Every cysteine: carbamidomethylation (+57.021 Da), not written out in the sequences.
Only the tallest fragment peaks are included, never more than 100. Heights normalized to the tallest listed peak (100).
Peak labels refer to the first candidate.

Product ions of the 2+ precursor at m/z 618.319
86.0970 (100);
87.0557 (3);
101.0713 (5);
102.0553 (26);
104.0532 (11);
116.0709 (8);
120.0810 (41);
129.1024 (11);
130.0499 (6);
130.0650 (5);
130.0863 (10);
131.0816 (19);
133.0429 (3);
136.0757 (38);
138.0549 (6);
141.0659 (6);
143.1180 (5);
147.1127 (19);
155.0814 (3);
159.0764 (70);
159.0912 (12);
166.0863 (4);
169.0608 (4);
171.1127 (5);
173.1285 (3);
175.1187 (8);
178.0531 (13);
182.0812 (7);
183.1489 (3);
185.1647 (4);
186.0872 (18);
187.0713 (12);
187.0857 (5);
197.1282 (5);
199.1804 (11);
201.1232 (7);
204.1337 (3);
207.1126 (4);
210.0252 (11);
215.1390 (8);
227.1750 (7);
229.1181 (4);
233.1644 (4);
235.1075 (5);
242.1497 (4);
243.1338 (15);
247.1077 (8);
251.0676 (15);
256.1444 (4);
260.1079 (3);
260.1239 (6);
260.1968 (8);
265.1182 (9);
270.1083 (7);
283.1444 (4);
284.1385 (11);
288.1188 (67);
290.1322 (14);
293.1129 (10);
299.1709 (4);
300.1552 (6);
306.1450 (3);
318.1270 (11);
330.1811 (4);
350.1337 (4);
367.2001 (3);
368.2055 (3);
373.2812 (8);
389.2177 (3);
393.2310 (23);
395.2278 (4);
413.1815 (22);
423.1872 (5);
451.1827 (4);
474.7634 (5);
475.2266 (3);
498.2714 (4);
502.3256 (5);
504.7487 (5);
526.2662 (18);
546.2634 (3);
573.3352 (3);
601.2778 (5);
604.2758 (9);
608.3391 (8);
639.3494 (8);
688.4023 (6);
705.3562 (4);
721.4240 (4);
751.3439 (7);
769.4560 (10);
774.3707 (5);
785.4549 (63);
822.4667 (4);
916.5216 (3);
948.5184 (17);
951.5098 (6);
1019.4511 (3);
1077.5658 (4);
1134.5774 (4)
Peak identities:
147.11: y1
260.20: y2
373.28: y3
502.33: y4
688.40: y5
785.45: y6
393.23: y6 2+
948.52: y7
474.76: y7 2+
1077.57: y8
1134.58: y9
159.08: b2
288.12: b3
451.18: b4
129.10: y1-H2O
130.09: y1-NH3
141.07: b2-H2O
270.11: b3-H2O
131.08: a2
260.12: a3
423.19: a4
169.06: internal GE-H2O
187.07: internal GE
199.18: internal II-CO
215.14: internal EI-CO
227.18: internal II
243.13: internal EI
256.14: internal PW-CO
265.12: internal EY-CO
284.14: internal PW
293.11: internal EY
350.13: internal GEY
413.18: internal PWE
526.27: internal PWEI
639.35: internal PWEII
86.10: imm. L/I
102.06: imm. E
136.08: imm. Y
159.09: imm. W
First choice: TGEYPWEIIK [high, 99%]
PTMs: none | Theoretical neutral mass: 1234.6234 Da | Share of listed intensity explained: 64% | Organism: Porites lobata | Observed mass: 1234.623 Da | Order taken from the database: none

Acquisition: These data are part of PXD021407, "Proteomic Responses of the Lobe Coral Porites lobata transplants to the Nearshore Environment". The sample material stems from Porites lobata. Sample conditions: material: coral fragment; extract: host S9 post-mitochondrial protein fraction, tryptic digest. Proteins were cut into peptides with trypsin. Recorded with HCD fragmentation (instrument: Q Exactive).